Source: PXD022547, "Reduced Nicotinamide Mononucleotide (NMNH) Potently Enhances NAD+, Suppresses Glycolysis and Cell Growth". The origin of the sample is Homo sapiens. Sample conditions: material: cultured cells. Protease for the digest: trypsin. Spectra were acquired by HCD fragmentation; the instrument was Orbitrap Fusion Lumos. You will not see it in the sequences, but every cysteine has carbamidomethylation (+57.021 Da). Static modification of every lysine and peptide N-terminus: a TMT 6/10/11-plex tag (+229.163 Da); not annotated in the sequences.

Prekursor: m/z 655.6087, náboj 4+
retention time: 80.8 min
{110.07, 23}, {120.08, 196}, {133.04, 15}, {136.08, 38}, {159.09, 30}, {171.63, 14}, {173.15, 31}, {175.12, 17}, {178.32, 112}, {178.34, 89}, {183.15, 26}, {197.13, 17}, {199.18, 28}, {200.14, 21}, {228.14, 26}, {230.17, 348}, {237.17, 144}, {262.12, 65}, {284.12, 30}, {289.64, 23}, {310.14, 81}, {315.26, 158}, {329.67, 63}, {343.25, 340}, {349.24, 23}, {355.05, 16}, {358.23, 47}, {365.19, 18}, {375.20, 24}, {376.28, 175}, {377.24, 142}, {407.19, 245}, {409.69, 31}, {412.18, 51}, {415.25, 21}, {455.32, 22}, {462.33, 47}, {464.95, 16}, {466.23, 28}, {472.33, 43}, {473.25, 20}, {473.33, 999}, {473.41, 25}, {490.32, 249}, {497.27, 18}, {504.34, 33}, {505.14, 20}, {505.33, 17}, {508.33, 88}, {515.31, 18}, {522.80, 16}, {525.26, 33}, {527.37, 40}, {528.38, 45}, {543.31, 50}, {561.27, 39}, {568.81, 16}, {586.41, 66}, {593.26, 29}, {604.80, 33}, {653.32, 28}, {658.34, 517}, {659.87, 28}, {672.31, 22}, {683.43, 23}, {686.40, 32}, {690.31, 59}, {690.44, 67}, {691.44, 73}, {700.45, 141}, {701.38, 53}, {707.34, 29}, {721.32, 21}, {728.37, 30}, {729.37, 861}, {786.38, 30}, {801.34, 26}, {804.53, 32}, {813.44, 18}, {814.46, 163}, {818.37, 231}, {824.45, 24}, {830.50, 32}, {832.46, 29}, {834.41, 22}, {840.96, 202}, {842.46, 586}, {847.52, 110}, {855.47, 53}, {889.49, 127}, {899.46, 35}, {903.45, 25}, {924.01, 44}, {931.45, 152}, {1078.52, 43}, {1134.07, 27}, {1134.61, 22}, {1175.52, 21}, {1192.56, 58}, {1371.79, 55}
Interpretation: QGQDAIPPPDPGEQIFNLPK, probability 0.99
Modified residues: only the fixed ones | Elemental formula: C113[13C]8H189N27[15N]2O35 | Monoisotopic mass: 2618.4110 Da | Share of listed intensity explained: 63% | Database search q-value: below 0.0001 | Precursor neutral mass: 2618.406 Da
Fragment ions:
| m/z | ion |
|---|---|
| 473.33 | y2 |
| 729.37 | b5 |
| 842.46 | b6 |
| 658.34 | b4 |
| 230.17 | tag ion |
| 407.19 | int(PPPD) |
| 840.96 | y13++ |
| 120.08 | imm(F) |
| 376.28 | y1 |
| 814.46 | a6 |
| 237.17 | y2++ |
| 700.45 | y4 |
| 889.49 | y14++ |
| 847.52 | y5 |
| 310.14 | int(PPD) |
| 586.41 | y3 |
| 262.12 | int(FN) |
| 1371.79 | y10 |
| 412.18 | int(PGEQ) |
| 543.31 | b3 |
| 358.23 | b1 |
| 830.50 | y5-NH3 |
| 686.40 | y10++ |
| 284.12 | int(PGE) |
| 593.26 | int(PPDPGE) |
| 832.46 | y13-NH3++ |
| 228.14 | int(NL) |
| 375.20 | int(IFN) |
| 824.45 | b6-H2O |
| 683.43 | y4-NH3 |
| 455.32 | y2-H2O |
| 415.25 | b2 |
| 200.14 | int(NL-CO) |
| 515.31 | a3 |